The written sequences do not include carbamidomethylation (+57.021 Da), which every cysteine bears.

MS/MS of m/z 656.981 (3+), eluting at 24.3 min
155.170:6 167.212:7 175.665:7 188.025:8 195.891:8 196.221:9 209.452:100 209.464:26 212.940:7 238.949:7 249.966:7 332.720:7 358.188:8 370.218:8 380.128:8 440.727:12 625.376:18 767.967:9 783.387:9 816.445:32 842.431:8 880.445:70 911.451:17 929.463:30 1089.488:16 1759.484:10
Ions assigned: y7 at 783.387, y8 at 880.445, y8++ at 440.727, b6 at 625.376, b8 at 842.431, b9 at 929.463, b10 at 1089.488, y8-CH4SO at 816.445, b9-H2O at 911.451
Rank 1: VRLQGACGSCPSSTM[Oxidation]TLK
Probability correct: 0.90
Molecular formula: C78H137N25O28S3 | Protein: NifU protein (ssl2667, P74558) | Residues: 38-55 | Taxon: Synechocystis sp. | Neutral mass: 1967.921 Da

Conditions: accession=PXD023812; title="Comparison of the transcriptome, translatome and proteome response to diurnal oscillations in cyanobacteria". The sample derives from Synechocystis sp. PCC 6803 substr. GT-I. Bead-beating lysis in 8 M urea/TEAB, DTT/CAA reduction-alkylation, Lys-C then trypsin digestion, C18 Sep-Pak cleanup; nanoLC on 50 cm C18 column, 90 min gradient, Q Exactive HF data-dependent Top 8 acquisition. Protease used: trypsin. Which instrument and fragmentation? Q Exactive HF and HCD.